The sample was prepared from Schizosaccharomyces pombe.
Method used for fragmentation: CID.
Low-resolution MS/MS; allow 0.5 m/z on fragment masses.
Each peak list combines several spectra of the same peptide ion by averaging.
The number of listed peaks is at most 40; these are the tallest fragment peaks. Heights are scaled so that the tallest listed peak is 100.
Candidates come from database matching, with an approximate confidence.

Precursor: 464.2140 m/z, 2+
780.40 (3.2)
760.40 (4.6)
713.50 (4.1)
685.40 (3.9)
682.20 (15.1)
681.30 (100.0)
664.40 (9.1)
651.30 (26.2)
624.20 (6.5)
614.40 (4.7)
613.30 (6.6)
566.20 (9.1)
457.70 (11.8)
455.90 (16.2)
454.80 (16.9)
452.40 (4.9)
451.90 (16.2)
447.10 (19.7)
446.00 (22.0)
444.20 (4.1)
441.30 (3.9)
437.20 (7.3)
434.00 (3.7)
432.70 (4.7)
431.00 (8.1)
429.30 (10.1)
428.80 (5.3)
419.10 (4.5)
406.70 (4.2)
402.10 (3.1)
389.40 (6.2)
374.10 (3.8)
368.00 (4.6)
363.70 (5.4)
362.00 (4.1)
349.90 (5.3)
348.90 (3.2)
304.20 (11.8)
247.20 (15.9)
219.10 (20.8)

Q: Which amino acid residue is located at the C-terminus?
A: Residue: arginine (R).

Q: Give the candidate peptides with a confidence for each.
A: FVDFDER (secure)

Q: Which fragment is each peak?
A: 219.10 a2 | 247.20 b2 | 304.20 y2 | 402.10 y3-NH3 | 419.10 y3 | 566.20 y4 | 624.20 b5 | 681.30 y5 | 682.20 y5 isotope | 780.40 y6

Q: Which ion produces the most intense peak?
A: Peak m/z 681.30 -> y5: the last 5 residues (DFDER), charge 1+.